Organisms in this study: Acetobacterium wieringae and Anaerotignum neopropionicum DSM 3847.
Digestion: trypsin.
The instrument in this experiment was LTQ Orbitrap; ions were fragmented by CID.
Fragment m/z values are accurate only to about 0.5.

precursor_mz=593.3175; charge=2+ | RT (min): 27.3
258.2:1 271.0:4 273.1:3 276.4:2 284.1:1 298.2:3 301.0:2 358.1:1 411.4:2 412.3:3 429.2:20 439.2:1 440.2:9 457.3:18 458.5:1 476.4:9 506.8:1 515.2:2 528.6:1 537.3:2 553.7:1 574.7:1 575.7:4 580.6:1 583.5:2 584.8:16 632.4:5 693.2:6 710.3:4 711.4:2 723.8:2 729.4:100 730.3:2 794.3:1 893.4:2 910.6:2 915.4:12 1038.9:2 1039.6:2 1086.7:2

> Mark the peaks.
476.4,y4
632.4,y6
729.4,y7
915.4,y8
515.2,y9^2
1086.7,y10
271.0,b3
457.3,b4
710.3,b7
440.2,b4-NH3
537.3,b5-NH3
893.4,b9-NH3
429.2,a4
458.5,b4+i
730.3,y7+i

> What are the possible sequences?
VGNWPGVTVEK
Assignment confidence: confident, 99%

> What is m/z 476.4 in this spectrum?
m/z 476.4 is assigned as y4, that is, the last 4 residues (TVEK), charge 1+.

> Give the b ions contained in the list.
b3, b4 and b7.